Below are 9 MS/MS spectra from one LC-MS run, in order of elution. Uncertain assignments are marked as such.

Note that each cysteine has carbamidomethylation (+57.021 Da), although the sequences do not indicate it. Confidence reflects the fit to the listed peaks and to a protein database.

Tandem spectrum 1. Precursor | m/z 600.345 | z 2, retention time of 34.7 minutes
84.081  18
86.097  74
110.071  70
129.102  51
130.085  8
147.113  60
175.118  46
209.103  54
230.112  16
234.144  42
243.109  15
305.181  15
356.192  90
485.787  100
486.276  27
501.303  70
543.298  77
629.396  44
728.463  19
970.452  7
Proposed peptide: IDNQVKPVASK selected as M+1, probability 99%
Peak identities: 147.113: y1; 234.144: y2; 305.181: y3; 501.303: y5; 629.396: y6; 728.463: y7; 485.787: y9²⁺; 543.298: y10²⁺; 129.102: y1-H2O; 130.085: y1-NH3; 243.109: internal-NQ; 84.081: immonium K-NH3; 86.097: immonium L/I

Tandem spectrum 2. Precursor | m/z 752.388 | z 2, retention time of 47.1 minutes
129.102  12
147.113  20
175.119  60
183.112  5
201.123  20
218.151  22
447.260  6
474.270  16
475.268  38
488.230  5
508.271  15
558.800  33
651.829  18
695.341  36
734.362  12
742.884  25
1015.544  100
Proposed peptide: LSADTPVKEDTQAK selected as M+1, probability 99%
Peak identities: 147.113: y1; 218.151: y2; 447.260: y4; 1015.544: y9; 508.271: y9²⁺; 558.800: y10²⁺; 651.829: y12²⁺; 695.341: y13²⁺; 201.123: b2; 488.230: b5; 129.102: y1-H2O; 183.112: b2-H2O; 742.884: precursor-H2O²⁺

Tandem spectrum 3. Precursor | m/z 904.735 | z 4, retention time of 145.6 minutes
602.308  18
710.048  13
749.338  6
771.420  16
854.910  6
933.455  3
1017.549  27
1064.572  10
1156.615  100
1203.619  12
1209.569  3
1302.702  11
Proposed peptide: IAHPLAGANTAWVPSPTAATLHALHYHKVDVQAR selected as M+2, probability 60%
Peak identities: 1064.572: y19²⁺; 710.048: y19³⁺; 1156.615: y21²⁺; 771.420: y21³⁺; 1017.549: b11; 1203.619: b12; 602.308: b12²⁺; 1302.702: b13

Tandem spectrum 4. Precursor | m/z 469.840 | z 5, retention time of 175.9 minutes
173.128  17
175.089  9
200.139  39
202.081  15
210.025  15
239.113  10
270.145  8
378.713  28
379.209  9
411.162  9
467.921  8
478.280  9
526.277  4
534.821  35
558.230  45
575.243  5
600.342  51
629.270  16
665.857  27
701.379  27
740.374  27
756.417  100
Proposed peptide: THGDFASNIAMMLAKPAGMKPR selected as M+1, probability 90%
Peak identities: 756.417: y7; 378.713: y7²⁺; 478.280: y9²⁺; 534.821: y10²⁺; 600.342: y11²⁺; 665.857: y12²⁺; 701.379: y13²⁺; 467.921: y13³⁺; 239.113: b2; 411.162: b4; 558.230: b5; 629.270: b6; 200.139: internal-AK; 202.081: internal-SN

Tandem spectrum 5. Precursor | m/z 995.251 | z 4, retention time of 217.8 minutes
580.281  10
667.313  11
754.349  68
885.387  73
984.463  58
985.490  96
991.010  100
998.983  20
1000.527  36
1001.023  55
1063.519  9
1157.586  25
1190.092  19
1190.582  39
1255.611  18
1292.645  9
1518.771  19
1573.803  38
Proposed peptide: KLDELKPSIQWWEAGAQPPQFLASGDVVMSSAYNGR selected as M+2, probability 55%
Peak identities: 580.281: y5; 667.313: y6; 754.349: y7; 885.387: y8; 984.463: y9; 991.010: b17²⁺

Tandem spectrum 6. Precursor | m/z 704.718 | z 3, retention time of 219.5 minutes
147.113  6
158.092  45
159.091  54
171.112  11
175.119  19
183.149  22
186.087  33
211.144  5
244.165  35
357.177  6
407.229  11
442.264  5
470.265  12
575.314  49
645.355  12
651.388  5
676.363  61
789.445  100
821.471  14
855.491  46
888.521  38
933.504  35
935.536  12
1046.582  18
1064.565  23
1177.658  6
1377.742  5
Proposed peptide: VAEGLPLAGQTWVLTGTLER selected as M+1, probability 65% / VAEGLPLAGQ[Deamidated]TWVLTGTLER, probability 20%
Deamidation and a 13C precursor both add about 1 Da.
Peak identities (first sequence): 175.119: y1; 575.314: y5; 676.363: y6; 789.445: y7; 888.521: y8; 171.112: b2; 357.177: b4; 470.265: b5; 158.092: y1-NH3; 442.264: a5; 183.149: internal-LP-CO; 186.087: internal-GQ; 211.144: internal-LP; 159.091: immonium W

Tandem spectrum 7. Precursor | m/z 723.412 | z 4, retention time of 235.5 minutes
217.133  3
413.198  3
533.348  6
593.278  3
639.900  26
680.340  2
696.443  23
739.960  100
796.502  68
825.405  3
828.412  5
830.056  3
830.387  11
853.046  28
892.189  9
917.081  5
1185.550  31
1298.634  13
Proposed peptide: SEADRLGVNDGALLSLNVAGVALRLPLR selected as M+1, probability 90%
Peak identities: 533.348: y10²⁺; 639.900: y12²⁺; 696.443: y13²⁺; 739.960: y14²⁺; 796.502: y15²⁺; 853.046: y16²⁺; 917.081: y18²⁺; 828.412: b8; 1185.550: b12; 593.278: b12²⁺; 1298.634: b13

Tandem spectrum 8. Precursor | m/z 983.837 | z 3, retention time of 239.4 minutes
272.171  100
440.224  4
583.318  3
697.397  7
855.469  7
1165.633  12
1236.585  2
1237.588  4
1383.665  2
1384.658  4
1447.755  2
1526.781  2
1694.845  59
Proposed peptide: TNLDLSLPVDM[Oxidation]VNNLEPNVGTPSPIQR, probability 55%
Peak identities: 697.397: y6; 855.469: y8; 1165.633: y11; 583.318: y11²⁺

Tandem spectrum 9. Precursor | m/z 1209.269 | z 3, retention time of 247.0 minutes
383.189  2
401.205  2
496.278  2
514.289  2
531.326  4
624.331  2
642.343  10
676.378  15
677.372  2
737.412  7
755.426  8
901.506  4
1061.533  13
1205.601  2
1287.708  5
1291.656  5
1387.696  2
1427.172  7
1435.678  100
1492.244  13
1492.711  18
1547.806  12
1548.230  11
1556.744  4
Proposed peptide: VEATLQIPGGEVVANAEHEDMYAAIDALADKLDR selected as M+1, probability 60%
Peak identities: 531.326: y4; 901.506: y8; 1435.678: y27²⁺; 1492.244: y28²⁺; 401.205: b4; 514.289: b5; 642.343: b6; 755.426: b7; 1547.806: y14-H2O; 1427.172: y27-NH3²⁺; 383.189: b4-H2O; 496.278: b5-H2O; 624.331: b6-H2O; 737.412: b7-H2O

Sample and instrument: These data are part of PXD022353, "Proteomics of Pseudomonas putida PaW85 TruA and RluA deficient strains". The sample under study is from Pseudomonas putida KT2440. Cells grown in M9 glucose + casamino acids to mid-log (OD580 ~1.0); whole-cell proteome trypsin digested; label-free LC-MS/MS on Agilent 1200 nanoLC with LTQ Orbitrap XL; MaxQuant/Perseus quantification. Proteolysis: trypsin. Instrument: LTQ Orbitrap XL.